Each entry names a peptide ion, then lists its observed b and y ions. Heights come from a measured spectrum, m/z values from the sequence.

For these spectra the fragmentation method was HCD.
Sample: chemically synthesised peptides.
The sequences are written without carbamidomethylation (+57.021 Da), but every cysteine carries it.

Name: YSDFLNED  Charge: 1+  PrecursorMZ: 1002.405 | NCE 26
251.103 | 14 b(2)
366.130 | 100 b(3)
377.130 | 36 y(3)
490.214 | 29 y(4)
513.198 | 63 b(4)
626.282 | 60 b(5)
637.283 | 10 y(5)
740.325 | 29 b(6)
869.368 | 43 b(7)

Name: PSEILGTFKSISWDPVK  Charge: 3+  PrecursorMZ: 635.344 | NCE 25
147.113 | 21 y(1)
185.092 | 30 b(2)
246.181 | 3 y(2)
314.135 | 28 b(3)
343.234 | 100 y(3)
427.219 | 34 b(4)
458.261 | 5 y(4)
466.248 | 1 y(8) 2+
530.295 | 9 y(9) 2+
530.787 | 16 b(10) 2+
540.303 | 20 b(5)
587.329 | 5 b(11) 2+
597.324 | 5 b(6)
603.830 | 5 y(10) 2+
630.845 | 5 b(12) 2+
644.340 | 9 y(5)
654.353 | 6 y(11) 2+
682.864 | 43 y(12) 2+
698.372 | 5 b(7)
723.885 | 1 b(13) 2+
731.372 | 34 y(6)
739.406 | 42 y(13) 2+
781.398 | 53 b(14) 2+
795.948 | 27 y(14) 2+
829.925 | 2 b(15) 2+
844.456 | 10 y(7)
845.440 | 10 b(8)
860.469 | 48 y(15) 2+
879.459 | 4 b(16) 2+
903.985 | 79 y(16) 2+
931.488 | 29 y(8)
973.535 | 3 b(9)
1059.583 | 4 y(9)
1060.567 | 4 b(10)
1364.721 | 2 y(12)

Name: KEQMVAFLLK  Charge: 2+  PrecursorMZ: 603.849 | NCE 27
147.113 | 60 y(1)
258.145 | 13 b(2)
260.197 | 52 y(2)
344.178 | 4 b(6) 2+
373.281 | 15 y(3)
386.203 | 10 b(3)
417.713 | 10 b(7) 2+
474.255 | 7 b(8) 2+
475.281 | 2 y(8) 2+
517.244 | 8 b(4)
520.349 | 16 y(4)
530.797 | 2 b(9) 2+
591.386 | 34 y(5)
616.312 | 16 b(5)
687.349 | 20 b(6)
690.455 | 21 y(6)
821.495 | 37 y(7)
834.418 | 48 b(7)
947.502 | 71 b(8)
949.554 | 80 y(8)
1060.586 | 50 b(9)
1078.597 | 100 y(9)

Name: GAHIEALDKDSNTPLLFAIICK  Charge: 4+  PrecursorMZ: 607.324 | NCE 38
129.066 | 8 b(2)
147.113 | 42 y(1)
266.125 | 85 b(3)
307.143 | 100 y(2)
379.209 | 31 b(4)
420.228 | 63 y(3)
508.251 | 22 b(5)
533.312 | 35 y(4)
569.280 | 10 b(11) 2+
579.289 | 35 b(6)
604.349 | 53 y(5)
626.302 | 9 b(12) 2+
676.826 | 19 b(13) 2+
692.373 | 20 b(7)
725.352 | 15 b(14) 2+
751.417 | 47 y(6)
781.894 | 15 b(15) 2+
807.400 | 26 b(8)
864.501 | 14 y(7)

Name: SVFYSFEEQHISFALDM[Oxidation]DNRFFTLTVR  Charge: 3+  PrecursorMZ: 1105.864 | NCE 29
175.119 | 37 y(1)
187.108 | 53 b(2)
334.176 | 100 b(3)
497.239 | 15 b(4)
577.327 | 33 y(9) 2+
708.359 | 38 y(11) 2+
860.383 | 14 b(7)
974.983 | 55 y(16) 2+
1031.525 | 36 y(17) 2+
1164.084 | 24 y(19) 2+
1228.605 | 27 y(20) 2+
1293.126 | 24 y(21) 2+
1366.661 | 34 y(22) 2+
1367.627 | 60 b(11)
1410.177 | 26 y(23) 2+

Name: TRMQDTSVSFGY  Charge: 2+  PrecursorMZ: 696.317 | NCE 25
182.081 | 47 y(1)
239.103 | 96 y(2)
258.156 | 5 b(2)
367.169 | 1 b(6) 2+
386.171 | 46 y(3)
389.197 | 2 b(3)
410.685 | 4 b(7) 2+
460.219 | 8 b(8) 2+
473.203 | 34 y(4)
503.735 | 24 b(9) 2+
517.255 | 12 b(4)
572.271 | 5 y(5)
577.269 | 5 b(10) 2+
605.780 | 27 b(11) 2+
632.282 | 14 b(5)
659.304 | 3 y(6)
733.330 | 19 b(6)
760.351 | 1 y(7)
820.362 | 24 b(7)
875.378 | 1 y(8)
919.430 | 100 b(8)
1006.462 | 85 b(9)
1134.477 | 1 y(10)
1153.531 | 54 b(10)
1210.552 | 30 b(11)

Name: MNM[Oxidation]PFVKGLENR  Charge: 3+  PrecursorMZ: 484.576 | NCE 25
175.119 | 2 y(1)
246.091 | 19 b(2)
266.148 | 1 y(4) 2+
289.162 | 7 y(2)
294.659 | 1 y(5) 2+
358.706 | 11 y(6) 2+
393.126 | 13 b(3)
408.240 | 3 y(7) 2+
418.204 | 6 y(3)
461.220 | 1 b(8) 2+
481.775 | 7 y(8) 2+
490.179 | 1 b(4)
530.301 | 98 y(9) 2+
582.283 | 1 b(10) 2+
588.310 | 28 y(5)
603.819 | 71 y(10) 2+
637.247 | 2 b(5)
639.305 | 1 b(11) 2+
660.840 | 100 y(11) 2+
716.405 | 10 y(6)
736.316 | 2 b(6)
815.473 | 4 y(7)
921.432 | 1 b(8)
962.542 | 1 y(8)
1059.595 | 7 y(9)

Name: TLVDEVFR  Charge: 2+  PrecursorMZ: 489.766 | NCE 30
175.119 | 6 y(1)
215.139 | 49 b(2)
322.187 | 5 y(2)
421.256 | 3 y(3)
429.234 | 2 b(4)
550.298 | 18 y(4)
665.325 | 48 y(5)
764.394 | 100 y(6)
877.478 | 4 y(7)

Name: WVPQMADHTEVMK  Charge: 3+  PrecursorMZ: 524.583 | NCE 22
147.113 | 4 y(1)
286.155 | 12 b(2)
372.689 | 1 y(6) 2+
483.219 | 2 b(8) 2+
506.264 | 1 y(4)
531.241 | 1 y(9) 2+
595.271 | 1 y(10) 2+
643.797 | 100 y(11) 2+
693.331 | 3 y(12) 2+
744.371 | 1 y(6)
859.398 | 1 y(7)
930.435 | 1 y(8)
1061.475 | 2 y(9)

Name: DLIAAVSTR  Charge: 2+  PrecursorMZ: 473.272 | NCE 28
175.119 | 1 y(1)
229.118 | 40 b(2)
267.156 | 1 y(5) 2+
276.167 | 1 y(2)
302.674 | 1 y(6) 2+
342.202 | 14 b(3)
359.216 | 5 y(7) 2+
363.199 | 9 y(3)
413.239 | 5 b(4)
462.267 | 16 y(4)
484.277 | 2 b(5)
533.304 | 41 y(5)
583.345 | 1 b(6)
604.341 | 100 y(6)
717.425 | 36 y(7)

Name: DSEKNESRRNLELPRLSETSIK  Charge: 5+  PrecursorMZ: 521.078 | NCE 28
147.113 | 48 y(1)
203.066 | 11 b(2)
448.277 | 8 y(4)
515.798 | 9 y(9) 2+
524.597 | 9 b(13) 3+
572.340 | 6 y(10) 2+
636.862 | 7 y(11) 2+
703.289 | 19 b(6)
718.701 | 13 b(18) 3+
752.384 | 17 b(19) 3+
781.395 | 100 b(20) 3+

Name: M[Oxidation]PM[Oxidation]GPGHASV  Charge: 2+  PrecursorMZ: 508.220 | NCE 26
118.086 | 15 y(1)
205.118 | 33 y(2)
245.095 | 40 b(2)
276.155 | 16 y(3)
370.646 | 86 b(7) 2+
386.176 | 18 y(8) 2+
392.131 | 12 b(3)
406.165 | 100 b(8) 2+
413.214 | 7 y(4)
434.703 | 55 y(9) 2+
449.152 | 10 b(4)
449.681 | 93 b(9) 2+
470.236 | 7 y(5)
567.289 | 20 y(6)
603.227 | 7 b(6)
624.310 | 77 y(7)
740.285 | 25 b(7)
771.345 | 43 y(8)
811.323 | 11 b(8)
868.398 | 39 y(9)

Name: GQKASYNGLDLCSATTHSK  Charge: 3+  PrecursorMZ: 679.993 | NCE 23
147.113 | 3 y(1)
186.087 | 20 b(2)
234.145 | 13 y(2)
314.182 | 13 b(3)
366.188 | 8 y(7) 2+
371.204 | 11 y(3)
385.219 | 16 b(4)
403.693 | 5 b(8) 2+
446.203 | 22 y(8) 2+
460.235 | 3 b(9) 2+
472.251 | 21 y(4)
502.745 | 34 y(9) 2+
517.749 | 41 b(10) 2+
573.299 | 26 y(5)
574.291 | 19 b(11) 2+
616.801 | 5 y(11) 2+
635.315 | 5 b(6)
644.336 | 27 y(6)
645.311 | 17 y(12) 2+
654.306 | 15 b(12) 2+
697.822 | 10 b(13) 2+
702.333 | 4 y(13) 2+
731.368 | 72 y(7)
733.341 | 3 b(14) 2+
749.358 | 9 b(7)
783.865 | 19 y(14) 2+
806.379 | 18 b(8)
827.380 | 41 y(15) 2+
862.899 | 100 y(16) 2+
891.399 | 80 y(8)
902.918 | 13 b(17) 2+
919.463 | 13 b(9)
926.947 | 56 y(17) 2+
946.434 | 12 b(18) 2+
1004.483 | 18 y(9)
1034.490 | 40 b(10)
1119.510 | 35 y(10)
1147.574 | 14 b(11)

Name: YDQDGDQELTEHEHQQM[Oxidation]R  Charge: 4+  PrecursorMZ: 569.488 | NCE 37
175.119 | 36 y(1)
279.098 | 41 b(2)
322.154 | 9 y(2)
422.690 | 8 y(6) 2+
450.213 | 14 y(3)
491.220 | 57 y(7) 2+
522.183 | 9 b(4)
555.741 | 14 y(8) 2+
578.271 | 26 y(4)
606.265 | 100 y(9) 2+
662.807 | 47 y(10) 2+
694.231 | 24 b(6)
715.330 | 48 y(5)
727.328 | 37 y(11) 2+
844.373 | 21 y(6)
877.382 | 18 y(14) 2+
934.895 | 14 y(15) 2+
981.432 | 14 y(7)